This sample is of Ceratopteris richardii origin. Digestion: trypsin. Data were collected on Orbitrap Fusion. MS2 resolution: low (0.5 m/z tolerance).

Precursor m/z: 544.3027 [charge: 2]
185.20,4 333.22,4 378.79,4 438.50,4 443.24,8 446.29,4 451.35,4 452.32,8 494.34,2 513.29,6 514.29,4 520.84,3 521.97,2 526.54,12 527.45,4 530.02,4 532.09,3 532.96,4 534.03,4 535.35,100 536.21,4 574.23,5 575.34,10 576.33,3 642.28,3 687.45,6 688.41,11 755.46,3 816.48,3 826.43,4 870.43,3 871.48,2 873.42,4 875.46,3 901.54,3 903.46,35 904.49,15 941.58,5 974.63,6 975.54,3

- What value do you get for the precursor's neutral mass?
  Applying (m/z − 1.00728) × 2 yields 1086.591 Da.

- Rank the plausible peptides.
  1. IASQIELADK: 0.99

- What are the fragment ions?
  185.20 b2+
333.22 y3+
446.29 y4+
452.32 y8++
513.29 b5+
535.35 precursor-H2O++
575.34 y5+
576.33 y5+ iso1
642.28 b6+
688.41 y6+
755.46 b7+
816.48 y7+
826.43 b8+
903.46 y8+
904.49 y8+ iso1
941.58 b9+
974.63 y9+
975.54 y9+ iso1

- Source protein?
  Uncharacterized protein (KP509_27G011900, A0A8T2RGC4), residues 252 to 261.